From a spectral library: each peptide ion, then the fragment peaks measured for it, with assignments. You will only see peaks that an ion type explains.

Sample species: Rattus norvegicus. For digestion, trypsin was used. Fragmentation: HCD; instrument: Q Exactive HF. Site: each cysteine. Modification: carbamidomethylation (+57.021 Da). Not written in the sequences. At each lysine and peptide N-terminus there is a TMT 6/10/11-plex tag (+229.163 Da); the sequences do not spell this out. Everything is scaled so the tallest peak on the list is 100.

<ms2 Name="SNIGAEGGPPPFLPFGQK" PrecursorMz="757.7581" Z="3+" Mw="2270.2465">
<mz_values>101.071 120.081 217.134 230.170 245.129 342.182 376.276 403.242 439.234 455.265 504.338 544.330 552.318 561.356 601.351 630.372 672.391 678.900 708.427 801.433 805.479 858.456 897.464 915.475 918.568 1012.529 1162.680 1259.736 1353.704</mz_values>
<intensity_values>9 12 11 43 9 6 52 26 8 6 8 11 6 33 9 15 17 10 18 10 100 11 21 79 6 11 10 9 5</intensity_values>
<label>"Imm-Q" "Imm-F" "int. PF-CO" "intact tag" "int. PF" "int. PPF" "y1" "y5++" "int. PPPF" "int. PPFL" "y2" "b3" "int. PPPFL" "y3" "b4" "y9++" "b5" "y10++" "y4" "b6" "y5" "b7" "b8-H2O" "b8" "y6" "b9" "y8" "y9" "b12"</label>
</ms2>
Probability: 99%

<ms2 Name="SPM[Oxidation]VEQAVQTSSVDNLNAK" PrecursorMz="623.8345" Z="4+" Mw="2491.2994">
<mz_values>101.071 102.056 230.171 376.276 447.314 544.329 561.287 660.363 789.393 903.509 917.475 988.494 1087.581 1089.608</mz_values>
<intensity_values>22 23 85 100 53 15 22 34 19 19 12 25 19 13</intensity_values>
<label>"Imm-Q" "Imm-E" "intact tag" "y1" "y2" "y3-NH3" "b3" "b4" "b5" "y6" "b6" "b7" "b8" "y8"</label>
</ms2>
Probability: 99%

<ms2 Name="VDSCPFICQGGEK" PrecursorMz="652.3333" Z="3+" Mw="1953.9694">
<mz_values>101.072 120.081 133.043 230.171 376.276 505.321 562.341 601.352 663.331 691.330 730.401 747.421 907.454 935.450 1020.538 1048.526</mz_values>
<intensity_values>11 21 28 57 63 14 26 36 10 100 12 26 55 58 16 20</intensity_values>
<label>"Imm-Q" "Imm-F" "Imm-C(cam)" "intact tag" "y1" "y2" "y3" "y4-H2O" "a4" "b4" "y5-NH3" "y5" "y6" "b6" "y7" "b7"</label>
</ms2>
Probability: 99%